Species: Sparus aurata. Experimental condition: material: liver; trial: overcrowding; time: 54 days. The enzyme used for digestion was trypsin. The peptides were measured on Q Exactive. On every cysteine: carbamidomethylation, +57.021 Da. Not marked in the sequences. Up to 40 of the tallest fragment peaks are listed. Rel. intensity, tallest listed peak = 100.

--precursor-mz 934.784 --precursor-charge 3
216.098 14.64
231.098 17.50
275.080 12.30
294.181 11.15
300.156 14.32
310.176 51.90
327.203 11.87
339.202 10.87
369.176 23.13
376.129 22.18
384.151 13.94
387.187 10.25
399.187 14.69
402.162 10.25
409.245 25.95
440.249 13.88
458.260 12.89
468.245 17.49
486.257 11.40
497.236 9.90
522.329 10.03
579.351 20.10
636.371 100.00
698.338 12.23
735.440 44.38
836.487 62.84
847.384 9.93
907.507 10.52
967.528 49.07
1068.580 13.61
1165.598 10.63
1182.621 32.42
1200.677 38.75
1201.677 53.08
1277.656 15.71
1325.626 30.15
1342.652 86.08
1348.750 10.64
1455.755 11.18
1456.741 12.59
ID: GIESVTEMVDANTICNTMTVGGIVYK
How sure: very strong
Modified residues: only the fixed ones; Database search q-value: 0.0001; Species: Sparus aurata; Observed mass: 2801.330 Da; Residues the ladder does not order: G1-E3, T6-M8, V9-I14, Y25-K26
Fragment ions: y2 = 310.18 | y3 = 409.25 | y4 = 522.33 | y5 = 579.35 | y6 = 636.37 | y7 = 735.44 | y8 = 836.49 | y9 = 967.53 | y10 = 1068.58 | y11 = 1182.62 | y12 = 1342.65 | b3 = 300.16 | b4 = 387.19 | b5 = 486.26 | b8 = 847.38 | y11-NH3 = 1165.60 | y12-NH3 = 1325.63 | b4-H2O = 369.18 | b5-H2O = 468.25 | b7-H2O = 698.34 | a5 = 458.26 | internal NT = 216.10 | internal TE = 231.10 | internal CN = 275.08 | internal VGGI = 327.20 | internal CNT = 376.13 | internal DANT = 402.16